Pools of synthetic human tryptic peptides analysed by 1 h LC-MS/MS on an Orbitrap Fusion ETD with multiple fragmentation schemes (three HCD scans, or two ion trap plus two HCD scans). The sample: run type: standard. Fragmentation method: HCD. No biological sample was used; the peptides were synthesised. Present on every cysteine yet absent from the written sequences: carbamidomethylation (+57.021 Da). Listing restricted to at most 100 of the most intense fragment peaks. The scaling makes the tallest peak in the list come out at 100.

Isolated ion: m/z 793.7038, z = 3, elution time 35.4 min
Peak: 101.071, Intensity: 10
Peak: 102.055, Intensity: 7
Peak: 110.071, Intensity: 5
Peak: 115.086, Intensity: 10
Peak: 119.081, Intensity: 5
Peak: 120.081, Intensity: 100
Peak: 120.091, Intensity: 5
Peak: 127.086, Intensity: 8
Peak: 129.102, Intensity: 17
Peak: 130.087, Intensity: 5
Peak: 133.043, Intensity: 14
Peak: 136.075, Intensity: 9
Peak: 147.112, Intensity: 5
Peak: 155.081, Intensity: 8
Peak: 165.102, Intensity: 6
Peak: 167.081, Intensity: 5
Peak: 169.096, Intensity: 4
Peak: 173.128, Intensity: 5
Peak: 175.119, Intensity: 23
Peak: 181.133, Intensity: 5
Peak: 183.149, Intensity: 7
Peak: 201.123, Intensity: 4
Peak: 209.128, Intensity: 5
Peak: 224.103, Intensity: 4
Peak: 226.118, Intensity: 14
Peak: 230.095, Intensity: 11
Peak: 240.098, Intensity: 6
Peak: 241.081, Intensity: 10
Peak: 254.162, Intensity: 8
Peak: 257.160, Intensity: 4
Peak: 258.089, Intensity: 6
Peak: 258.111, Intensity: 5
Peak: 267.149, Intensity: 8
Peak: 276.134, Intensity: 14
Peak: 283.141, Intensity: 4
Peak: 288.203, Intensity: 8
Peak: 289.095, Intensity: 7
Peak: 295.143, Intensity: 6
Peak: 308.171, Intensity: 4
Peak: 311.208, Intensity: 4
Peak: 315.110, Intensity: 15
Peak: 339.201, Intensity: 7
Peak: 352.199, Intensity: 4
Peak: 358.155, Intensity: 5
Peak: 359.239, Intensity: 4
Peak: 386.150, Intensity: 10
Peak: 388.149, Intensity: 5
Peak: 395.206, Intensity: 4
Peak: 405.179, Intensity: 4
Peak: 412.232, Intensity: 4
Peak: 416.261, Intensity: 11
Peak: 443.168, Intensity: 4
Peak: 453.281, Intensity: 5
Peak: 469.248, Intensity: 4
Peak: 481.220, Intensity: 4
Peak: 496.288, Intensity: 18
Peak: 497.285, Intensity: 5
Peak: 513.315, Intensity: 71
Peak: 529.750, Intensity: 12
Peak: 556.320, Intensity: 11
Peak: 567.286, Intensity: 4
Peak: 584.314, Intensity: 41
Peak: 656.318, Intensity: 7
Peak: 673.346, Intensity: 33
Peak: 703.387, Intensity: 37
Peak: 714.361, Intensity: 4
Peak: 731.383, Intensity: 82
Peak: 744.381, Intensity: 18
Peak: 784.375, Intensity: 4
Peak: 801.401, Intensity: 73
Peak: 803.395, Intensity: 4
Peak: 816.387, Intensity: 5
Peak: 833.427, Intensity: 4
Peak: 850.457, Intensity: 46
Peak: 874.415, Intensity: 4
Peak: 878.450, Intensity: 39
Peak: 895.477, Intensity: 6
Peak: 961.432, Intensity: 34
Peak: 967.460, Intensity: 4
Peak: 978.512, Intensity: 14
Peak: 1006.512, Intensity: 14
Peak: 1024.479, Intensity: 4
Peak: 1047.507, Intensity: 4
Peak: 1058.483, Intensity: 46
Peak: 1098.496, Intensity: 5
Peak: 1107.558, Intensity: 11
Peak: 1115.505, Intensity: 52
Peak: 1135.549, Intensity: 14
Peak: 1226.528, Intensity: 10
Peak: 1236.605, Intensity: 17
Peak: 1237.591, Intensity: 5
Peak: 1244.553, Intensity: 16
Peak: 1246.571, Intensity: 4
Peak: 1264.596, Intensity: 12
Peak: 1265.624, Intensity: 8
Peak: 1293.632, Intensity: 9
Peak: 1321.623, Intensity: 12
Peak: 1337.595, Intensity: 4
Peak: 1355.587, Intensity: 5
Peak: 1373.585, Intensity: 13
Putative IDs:
1. PRASTAFFQEEGPCGACPGALR (firm)
Molecular formula: C101H155N31O32S2 | Calculated mass: 2378.0896 Da | Mass error: -0.0 ppm | Matched intensity: 83% | Order taken from the database: P1-R2, A3-S4, T5-A6
Identified fragments: 175.119 (y1), 288.203 (y2), 359.239 (y3), 416.261 (y4), 513.315 (y5), 257.160 (y5 2+), 673.346 (y6), 744.381 (y7), 801.401 (y8), 961.432 (y9), 481.220 (y9 2+), 1058.483 (y10), 529.750 (y10 2+), 1115.505 (y11), 1244.553 (y12), 1373.585 (y13), 254.162 (b2), 412.232 (b4), 584.314 (b6), 731.383 (b7), 878.450 (b8), 1006.512 (b9), 1135.549 (b10), 1264.596 (b11), 1321.623 (b12), 496.288 (y5-NH3), 656.318 (y6-NH3), 784.375 (y8-NH3), 1226.528 (y12-H2O), 1355.587 (y13-H2O), 308.171 (b3-NH3), 395.206 (b4-NH3), 567.286 (b6-NH3), 714.361 (b7-NH3), 1246.571 (b11-H2O), 556.320 (a6), 703.387 (a7), 850.457 (a8), 978.512 (a9), 1107.558 (a10), 1236.605 (a11), 127.086 (internal GP-CO), 155.081 (internal GP), 226.118 (internal PGA), 230.095 (internal PC-CO), 258.089 (internal PC), 267.149 (internal FF-CO), 276.134 (internal FQ), 289.095 (internal CGA), 295.143 (internal FF), 315.110 (internal GPC), 339.201 (internal PGAL), 386.150 (internal PCGA), 405.179 (internal FQE), 101.071 (Q immonium), 102.055 (E immonium), 120.081 (F immonium), 133.043 (C(cam) immonium)